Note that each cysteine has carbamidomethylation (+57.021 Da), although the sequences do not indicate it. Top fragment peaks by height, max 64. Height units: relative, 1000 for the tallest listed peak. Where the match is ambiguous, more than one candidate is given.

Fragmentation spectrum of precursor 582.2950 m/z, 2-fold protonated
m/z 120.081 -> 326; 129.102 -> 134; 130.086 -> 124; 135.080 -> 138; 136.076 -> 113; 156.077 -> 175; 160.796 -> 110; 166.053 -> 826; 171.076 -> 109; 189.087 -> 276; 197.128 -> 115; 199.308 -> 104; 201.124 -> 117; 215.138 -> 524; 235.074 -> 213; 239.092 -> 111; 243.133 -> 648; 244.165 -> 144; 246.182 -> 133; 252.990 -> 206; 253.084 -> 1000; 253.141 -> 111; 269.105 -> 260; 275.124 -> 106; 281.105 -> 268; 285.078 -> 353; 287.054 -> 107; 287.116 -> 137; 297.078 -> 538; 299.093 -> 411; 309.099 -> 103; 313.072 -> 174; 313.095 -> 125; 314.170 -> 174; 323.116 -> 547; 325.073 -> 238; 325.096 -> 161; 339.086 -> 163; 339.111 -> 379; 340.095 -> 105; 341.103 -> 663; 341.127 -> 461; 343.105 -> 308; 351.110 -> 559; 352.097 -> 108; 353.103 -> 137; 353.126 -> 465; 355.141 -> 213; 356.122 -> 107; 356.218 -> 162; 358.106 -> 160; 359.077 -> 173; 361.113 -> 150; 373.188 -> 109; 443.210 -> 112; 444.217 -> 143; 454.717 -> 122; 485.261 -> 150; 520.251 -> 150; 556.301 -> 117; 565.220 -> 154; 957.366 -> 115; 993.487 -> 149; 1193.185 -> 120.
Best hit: ELLELEALSM[+15.9949], near certain, 98%
Theoretical neutral mass: 1162.5791 Da | Precursor mass error: -3.2 ppm | Share of listed intensity explained: 27% | Backbone bonds with an ion: 5 of 9 | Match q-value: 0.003 | Source protein: Major vault protein (MVP, Q14764) | Protein positions: 705-714 | Measured neutral mass: 1162.575 Da | Order not shown by the fragments: E1-L2, L5-L8
Explained peaks: {"166.053": "y1", "189.087": "y2-CH4SO", "215.138": "a2", "235.074": "y2-H2O", "243.133": "b2", "253.084": "y2", "314.170": "int. LEA", "356.218": "b3", "443.210": "int. ELEA", "485.261": "b4"}

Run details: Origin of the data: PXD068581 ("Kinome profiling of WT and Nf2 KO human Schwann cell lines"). The material is from Homo sapiens. Sample conditions: strain: hTERT ipn02.3 2lambda Schwann cell line; material: cultured Schwann cells; genotype: NF2 knockout; clone: NF2 knockout clone 3; medium: DMEM with 10% fetal bovine serum; extract: multiplexed kinase inhibitor bead (MIB) enrichment. Protease: trypsin. Fragmentation: HCD; instrument: Q Exactive HF.